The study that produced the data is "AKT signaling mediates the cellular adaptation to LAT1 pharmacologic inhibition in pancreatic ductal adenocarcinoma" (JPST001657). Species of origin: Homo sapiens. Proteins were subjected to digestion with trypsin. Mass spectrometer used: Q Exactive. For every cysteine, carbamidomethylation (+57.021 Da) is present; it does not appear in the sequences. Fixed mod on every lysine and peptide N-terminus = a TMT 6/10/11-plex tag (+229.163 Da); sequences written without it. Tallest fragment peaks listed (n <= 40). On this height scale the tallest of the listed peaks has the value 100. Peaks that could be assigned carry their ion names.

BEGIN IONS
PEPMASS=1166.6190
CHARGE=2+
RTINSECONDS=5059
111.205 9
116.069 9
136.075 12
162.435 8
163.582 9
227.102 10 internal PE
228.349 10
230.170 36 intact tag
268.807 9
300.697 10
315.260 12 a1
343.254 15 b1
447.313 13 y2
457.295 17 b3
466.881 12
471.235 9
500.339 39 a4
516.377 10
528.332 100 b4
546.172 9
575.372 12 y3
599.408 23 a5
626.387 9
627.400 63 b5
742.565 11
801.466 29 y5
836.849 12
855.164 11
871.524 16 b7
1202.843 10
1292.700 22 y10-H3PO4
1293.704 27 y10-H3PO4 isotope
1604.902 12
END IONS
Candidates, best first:
#1 LGGAVPFAPPEVS[Phospho]PEQAK (very strong)
Calculated mass: 2331.2281 Da
Precursor mass error: -2.0 ppm
Protein match: Uncharacterized protein FLJ45252 (Q6ZSR9)
Residues: 81-98
Organism: Homo sapiens
Neutral mass: 2331.223 Da
Residues the ladder does not order: P6-F7, A8-S13, P14-E15, A17-K18